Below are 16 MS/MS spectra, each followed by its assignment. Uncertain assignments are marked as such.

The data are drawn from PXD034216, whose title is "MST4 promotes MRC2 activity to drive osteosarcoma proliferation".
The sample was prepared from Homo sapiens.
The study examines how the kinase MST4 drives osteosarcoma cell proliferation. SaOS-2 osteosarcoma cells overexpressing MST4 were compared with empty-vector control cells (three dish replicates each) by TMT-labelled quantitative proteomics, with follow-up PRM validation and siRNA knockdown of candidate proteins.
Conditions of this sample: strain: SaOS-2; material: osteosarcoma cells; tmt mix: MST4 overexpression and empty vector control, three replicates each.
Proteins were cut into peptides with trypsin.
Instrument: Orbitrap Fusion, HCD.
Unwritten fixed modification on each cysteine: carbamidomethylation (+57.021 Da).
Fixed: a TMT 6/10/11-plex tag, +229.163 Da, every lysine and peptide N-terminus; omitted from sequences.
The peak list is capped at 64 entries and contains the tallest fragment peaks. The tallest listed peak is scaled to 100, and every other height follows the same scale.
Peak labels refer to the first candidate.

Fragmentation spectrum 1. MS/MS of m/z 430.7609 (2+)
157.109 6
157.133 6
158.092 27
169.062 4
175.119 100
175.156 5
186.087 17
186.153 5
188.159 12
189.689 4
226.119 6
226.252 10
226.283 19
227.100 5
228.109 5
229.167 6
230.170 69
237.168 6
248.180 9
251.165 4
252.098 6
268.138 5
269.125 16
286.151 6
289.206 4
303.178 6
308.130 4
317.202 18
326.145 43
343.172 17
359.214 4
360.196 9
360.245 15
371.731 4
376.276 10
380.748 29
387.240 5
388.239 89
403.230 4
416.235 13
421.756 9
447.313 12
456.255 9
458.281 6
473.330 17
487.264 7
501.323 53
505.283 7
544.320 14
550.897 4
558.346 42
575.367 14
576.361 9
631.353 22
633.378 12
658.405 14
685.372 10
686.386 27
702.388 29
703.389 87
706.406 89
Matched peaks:
175.119  y(1)
303.178  y(3)
360.196  y(4)
544.320  y(6)
317.202  b(1)
388.239  b(2)
501.323  b(3)
558.346  b(4)
157.109  y(1)-H2O
158.092  y(1)-NH3
286.151  y(3)-NH3
343.172  y(4)-NH3
456.255  y(5)-NH3
289.206  a(1)
360.245  a(2)
473.330  a(3)
421.756  parent-H2O++
186.087  int. GGA
230.170  cleaved tag
Putative peptide: SALGGAR
How sure: 35%

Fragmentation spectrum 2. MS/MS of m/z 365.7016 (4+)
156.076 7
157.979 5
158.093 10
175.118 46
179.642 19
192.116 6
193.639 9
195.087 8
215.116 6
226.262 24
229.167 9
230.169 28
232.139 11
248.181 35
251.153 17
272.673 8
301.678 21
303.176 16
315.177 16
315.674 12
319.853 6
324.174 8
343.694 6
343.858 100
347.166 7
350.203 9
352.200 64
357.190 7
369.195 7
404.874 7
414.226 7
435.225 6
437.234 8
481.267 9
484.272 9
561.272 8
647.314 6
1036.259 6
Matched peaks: -
Putative peptide: none found

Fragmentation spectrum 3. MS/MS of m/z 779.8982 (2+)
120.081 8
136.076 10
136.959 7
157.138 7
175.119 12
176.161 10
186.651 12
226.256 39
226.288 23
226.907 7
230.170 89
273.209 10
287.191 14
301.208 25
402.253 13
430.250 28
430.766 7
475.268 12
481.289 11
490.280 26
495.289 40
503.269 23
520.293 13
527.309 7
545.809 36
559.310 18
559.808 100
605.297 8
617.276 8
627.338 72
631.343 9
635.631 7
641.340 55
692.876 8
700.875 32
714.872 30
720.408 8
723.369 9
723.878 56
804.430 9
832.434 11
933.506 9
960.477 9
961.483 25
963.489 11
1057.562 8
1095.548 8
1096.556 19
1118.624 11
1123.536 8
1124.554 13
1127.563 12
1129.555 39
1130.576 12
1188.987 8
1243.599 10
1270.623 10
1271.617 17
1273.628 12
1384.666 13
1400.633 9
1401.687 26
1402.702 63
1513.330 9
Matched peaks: -
Putative peptide: unidentified

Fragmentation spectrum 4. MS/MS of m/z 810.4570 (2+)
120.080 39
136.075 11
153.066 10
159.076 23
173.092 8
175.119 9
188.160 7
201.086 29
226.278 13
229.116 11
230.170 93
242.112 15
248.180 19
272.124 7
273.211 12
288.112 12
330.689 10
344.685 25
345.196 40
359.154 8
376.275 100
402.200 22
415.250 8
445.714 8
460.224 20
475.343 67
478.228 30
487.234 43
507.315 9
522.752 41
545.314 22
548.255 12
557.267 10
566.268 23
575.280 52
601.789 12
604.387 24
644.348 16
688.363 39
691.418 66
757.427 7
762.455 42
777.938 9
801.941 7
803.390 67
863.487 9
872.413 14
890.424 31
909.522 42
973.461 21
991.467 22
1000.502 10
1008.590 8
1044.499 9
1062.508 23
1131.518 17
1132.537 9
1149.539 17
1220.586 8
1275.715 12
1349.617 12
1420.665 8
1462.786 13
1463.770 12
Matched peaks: -
Putative peptide: unidentified

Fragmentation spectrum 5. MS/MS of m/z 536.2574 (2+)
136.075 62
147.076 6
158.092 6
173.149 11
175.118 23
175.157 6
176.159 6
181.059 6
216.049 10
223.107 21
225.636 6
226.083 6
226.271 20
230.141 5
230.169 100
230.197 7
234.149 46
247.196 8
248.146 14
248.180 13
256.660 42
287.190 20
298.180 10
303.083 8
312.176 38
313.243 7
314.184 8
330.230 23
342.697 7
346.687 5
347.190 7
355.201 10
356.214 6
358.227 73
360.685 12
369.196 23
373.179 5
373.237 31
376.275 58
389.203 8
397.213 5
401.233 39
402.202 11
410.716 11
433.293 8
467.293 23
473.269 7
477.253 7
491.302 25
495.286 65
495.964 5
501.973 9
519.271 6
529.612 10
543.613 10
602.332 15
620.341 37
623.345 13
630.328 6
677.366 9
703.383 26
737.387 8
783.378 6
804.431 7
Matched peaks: -
Putative peptide: unassigned

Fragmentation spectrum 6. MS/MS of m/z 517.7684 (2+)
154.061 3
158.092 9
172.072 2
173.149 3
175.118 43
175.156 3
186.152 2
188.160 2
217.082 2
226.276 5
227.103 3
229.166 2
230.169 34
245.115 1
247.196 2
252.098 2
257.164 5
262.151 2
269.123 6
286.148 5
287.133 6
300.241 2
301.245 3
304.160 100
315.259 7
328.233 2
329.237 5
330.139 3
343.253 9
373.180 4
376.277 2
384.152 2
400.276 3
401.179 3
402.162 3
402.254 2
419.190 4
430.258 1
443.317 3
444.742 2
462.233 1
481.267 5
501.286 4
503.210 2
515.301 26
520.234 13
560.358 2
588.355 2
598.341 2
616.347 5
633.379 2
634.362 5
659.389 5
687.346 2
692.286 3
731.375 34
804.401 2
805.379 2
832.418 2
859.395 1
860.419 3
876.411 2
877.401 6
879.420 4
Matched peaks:
175.118  y(1)
304.160  y(2)
419.190  y(3)
692.286  y(6)
343.253  b(1)
400.276  b(2)
616.347  b(4)
731.375  b(5)
860.419  b(6)
158.092  y(1)-NH3
286.148  y(2)-H2O
287.133  y(2)-NH3
401.179  y(3)-H2O
402.162  y(3)-NH3
598.341  b(4)-H2O
315.259  a(1)
588.355  a(4)
832.418  a(6)
217.082  int. ES
230.169  cleaved tag
Putative peptide: LGESDER
How sure: 50%

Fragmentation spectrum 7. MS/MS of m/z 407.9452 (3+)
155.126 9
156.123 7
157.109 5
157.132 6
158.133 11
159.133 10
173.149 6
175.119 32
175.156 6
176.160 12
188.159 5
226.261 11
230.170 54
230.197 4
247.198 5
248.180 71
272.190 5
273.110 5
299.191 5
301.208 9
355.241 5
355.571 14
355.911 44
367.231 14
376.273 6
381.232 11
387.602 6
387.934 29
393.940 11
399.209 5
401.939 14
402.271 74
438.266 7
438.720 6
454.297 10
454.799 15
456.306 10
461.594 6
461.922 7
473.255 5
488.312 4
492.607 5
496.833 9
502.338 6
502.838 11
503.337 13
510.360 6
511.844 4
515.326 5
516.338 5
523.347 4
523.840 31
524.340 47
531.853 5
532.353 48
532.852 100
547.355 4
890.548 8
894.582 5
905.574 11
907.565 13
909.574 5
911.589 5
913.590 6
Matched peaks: -
Putative peptide: no reliable match

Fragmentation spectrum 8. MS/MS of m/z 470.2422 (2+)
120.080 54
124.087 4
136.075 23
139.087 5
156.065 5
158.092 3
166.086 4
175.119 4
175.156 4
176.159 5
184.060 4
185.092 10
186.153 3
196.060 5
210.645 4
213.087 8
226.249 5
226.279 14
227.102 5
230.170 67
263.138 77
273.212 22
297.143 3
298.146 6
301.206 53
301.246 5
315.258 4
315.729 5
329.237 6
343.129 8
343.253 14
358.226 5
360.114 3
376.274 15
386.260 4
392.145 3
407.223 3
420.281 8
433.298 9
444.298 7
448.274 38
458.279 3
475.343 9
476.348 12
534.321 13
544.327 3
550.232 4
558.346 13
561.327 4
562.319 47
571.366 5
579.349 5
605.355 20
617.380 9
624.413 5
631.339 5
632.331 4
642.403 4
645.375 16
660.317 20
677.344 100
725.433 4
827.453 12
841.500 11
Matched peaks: -
Putative peptide: no reliable match

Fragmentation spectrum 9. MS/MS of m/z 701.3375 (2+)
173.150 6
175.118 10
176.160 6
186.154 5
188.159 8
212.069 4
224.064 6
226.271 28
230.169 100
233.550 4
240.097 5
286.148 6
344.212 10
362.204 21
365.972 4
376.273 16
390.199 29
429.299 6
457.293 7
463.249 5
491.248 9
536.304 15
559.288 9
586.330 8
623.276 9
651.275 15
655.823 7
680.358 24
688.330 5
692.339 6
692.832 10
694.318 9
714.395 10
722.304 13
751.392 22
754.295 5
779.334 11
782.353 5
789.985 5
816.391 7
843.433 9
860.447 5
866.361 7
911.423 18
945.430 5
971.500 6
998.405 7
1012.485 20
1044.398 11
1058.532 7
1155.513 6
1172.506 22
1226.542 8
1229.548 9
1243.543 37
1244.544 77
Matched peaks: -
Putative peptide: none found

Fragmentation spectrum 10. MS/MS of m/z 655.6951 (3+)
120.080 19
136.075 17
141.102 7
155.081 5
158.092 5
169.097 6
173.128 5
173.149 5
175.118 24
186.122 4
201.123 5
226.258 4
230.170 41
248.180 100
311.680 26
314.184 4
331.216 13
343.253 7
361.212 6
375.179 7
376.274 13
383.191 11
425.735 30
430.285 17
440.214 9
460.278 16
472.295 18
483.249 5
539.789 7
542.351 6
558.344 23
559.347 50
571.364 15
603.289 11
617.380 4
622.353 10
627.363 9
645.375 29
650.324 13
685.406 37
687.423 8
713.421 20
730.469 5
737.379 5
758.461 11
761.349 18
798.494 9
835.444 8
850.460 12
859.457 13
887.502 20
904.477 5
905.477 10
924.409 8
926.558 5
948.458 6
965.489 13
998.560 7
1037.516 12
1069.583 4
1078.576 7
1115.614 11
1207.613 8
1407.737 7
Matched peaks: -
Putative peptide: not identified

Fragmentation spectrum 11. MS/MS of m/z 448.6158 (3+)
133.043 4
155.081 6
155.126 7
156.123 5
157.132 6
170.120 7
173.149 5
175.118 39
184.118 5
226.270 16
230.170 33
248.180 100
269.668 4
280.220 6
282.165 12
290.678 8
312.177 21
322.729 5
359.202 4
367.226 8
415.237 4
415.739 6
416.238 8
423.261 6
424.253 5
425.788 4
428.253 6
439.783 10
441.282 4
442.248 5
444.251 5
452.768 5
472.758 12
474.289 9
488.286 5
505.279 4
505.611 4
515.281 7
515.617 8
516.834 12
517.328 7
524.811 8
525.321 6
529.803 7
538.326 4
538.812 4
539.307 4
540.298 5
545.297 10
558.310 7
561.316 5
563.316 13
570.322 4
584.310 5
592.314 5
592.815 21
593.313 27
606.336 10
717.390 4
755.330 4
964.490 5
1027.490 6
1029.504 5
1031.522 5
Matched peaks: -
Putative peptide: none found

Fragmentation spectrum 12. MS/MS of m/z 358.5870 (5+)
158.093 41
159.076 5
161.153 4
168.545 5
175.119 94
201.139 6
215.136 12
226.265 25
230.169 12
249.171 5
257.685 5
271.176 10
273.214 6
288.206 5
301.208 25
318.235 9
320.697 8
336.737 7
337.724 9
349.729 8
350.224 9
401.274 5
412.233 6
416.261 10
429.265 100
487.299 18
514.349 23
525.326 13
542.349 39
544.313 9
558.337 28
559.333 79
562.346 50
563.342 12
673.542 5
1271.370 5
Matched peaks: -
Putative peptide: unassigned

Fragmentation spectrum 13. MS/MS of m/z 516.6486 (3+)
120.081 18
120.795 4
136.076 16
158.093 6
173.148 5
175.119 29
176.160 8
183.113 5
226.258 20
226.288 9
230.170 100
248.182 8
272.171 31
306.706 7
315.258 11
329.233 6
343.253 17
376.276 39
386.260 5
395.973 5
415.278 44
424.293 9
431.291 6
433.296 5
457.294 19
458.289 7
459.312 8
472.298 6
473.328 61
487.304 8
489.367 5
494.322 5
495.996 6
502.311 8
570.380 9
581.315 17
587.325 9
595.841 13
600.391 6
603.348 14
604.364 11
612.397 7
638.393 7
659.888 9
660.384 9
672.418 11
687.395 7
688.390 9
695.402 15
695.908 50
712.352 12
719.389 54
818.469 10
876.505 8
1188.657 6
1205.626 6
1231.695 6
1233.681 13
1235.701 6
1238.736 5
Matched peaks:
376.276  y(1)
473.328  y(2)
415.278  y(5)++
603.348  y(8)++
343.253  b(1)
457.294  b(2)
604.364  b(3)
719.389  b(4)
818.469  b(5)
612.397  y(3)-NH3
306.706  y(3)-NH3++
1188.657  y(8)-NH3
315.258  a(1)
120.081  F immonium
230.170  cleaved tag
Putative peptide: INFDVTRPK
How sure: 95%
Modified residues: only the fixed ones
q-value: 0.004
Stretches of unproven order: T6-R7

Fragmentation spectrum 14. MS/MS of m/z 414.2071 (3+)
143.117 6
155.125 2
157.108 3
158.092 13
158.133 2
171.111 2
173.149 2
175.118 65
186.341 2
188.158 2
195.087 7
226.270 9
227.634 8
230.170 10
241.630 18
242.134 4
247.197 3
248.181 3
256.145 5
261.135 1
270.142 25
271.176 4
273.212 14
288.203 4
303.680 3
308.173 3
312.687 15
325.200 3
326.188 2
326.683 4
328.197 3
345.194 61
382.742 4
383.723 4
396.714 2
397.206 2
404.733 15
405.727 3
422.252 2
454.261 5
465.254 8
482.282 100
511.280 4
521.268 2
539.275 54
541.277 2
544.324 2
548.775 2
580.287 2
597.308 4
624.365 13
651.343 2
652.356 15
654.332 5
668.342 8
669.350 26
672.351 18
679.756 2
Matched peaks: -
Putative peptide: none found

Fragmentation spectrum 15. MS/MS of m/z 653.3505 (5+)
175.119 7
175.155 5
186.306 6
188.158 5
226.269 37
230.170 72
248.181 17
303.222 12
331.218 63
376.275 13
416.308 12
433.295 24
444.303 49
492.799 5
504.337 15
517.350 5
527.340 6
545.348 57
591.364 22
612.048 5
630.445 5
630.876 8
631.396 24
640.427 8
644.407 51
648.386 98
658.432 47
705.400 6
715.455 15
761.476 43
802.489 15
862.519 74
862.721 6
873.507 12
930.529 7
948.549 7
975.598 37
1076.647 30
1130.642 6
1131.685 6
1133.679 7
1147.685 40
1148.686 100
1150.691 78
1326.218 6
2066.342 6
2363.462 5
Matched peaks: -
Putative peptide: none found

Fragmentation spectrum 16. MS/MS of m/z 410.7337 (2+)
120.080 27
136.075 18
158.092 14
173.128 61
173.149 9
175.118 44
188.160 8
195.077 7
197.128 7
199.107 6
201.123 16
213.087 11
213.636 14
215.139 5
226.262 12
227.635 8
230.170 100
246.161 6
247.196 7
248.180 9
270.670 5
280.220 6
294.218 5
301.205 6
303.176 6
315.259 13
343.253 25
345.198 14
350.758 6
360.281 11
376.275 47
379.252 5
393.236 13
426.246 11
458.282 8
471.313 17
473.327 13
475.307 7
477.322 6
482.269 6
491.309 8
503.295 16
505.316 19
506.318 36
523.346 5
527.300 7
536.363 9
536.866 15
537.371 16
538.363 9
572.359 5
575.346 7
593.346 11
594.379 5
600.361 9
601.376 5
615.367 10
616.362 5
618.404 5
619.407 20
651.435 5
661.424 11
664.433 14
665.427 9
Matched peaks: -
Putative peptide: unknown